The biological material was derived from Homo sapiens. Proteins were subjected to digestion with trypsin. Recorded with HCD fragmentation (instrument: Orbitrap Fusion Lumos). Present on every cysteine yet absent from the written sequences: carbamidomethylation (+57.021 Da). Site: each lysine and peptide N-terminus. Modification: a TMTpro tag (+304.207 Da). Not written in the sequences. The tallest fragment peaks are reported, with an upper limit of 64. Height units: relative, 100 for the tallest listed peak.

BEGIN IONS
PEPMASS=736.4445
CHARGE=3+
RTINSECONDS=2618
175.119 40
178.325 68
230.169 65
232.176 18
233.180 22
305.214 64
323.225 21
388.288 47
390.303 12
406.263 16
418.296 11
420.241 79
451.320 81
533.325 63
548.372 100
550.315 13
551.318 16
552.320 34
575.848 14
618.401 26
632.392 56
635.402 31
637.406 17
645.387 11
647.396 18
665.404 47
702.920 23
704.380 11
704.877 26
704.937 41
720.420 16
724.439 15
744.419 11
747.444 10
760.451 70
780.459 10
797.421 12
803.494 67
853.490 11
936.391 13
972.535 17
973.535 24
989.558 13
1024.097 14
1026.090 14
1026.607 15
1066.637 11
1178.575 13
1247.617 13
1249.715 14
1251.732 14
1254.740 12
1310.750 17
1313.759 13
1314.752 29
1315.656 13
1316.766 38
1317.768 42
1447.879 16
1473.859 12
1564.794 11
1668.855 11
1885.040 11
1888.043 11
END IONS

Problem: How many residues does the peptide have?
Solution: Residue count: 12.

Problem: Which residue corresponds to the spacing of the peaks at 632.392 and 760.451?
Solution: gap=128.059; residue=glutamine (Q); residue mass=128.059

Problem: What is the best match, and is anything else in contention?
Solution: DLVQPDKPASPK, 99%

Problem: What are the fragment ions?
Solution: 548.372 = y2 | 451.320 = y1 | 420.241 = b1 | 760.451 = b4 | 803.494 = y5 | 305.214 = whole tag | 533.325 = b2 | 632.392 = b3 | 635.402 = y3 | 618.401 = y6++ | 702.920 = b7++ | 972.535 = b6 | 1447.879 = y8 | 724.439 = y8++ | 645.387 = internal PDK

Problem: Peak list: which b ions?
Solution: b1, b2, b3, b4, b6 and b7.

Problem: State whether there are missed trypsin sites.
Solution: No missed cleavages.

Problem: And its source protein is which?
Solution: Zinc finger CCCH domain-containing protein 14 (ZC3H14, Q6PJT7), residues 506 to 517.

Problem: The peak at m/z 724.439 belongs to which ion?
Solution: Peak at m/z 724.439, assigned y8++: the last 8 residues (PDKPASPK), charge 2+.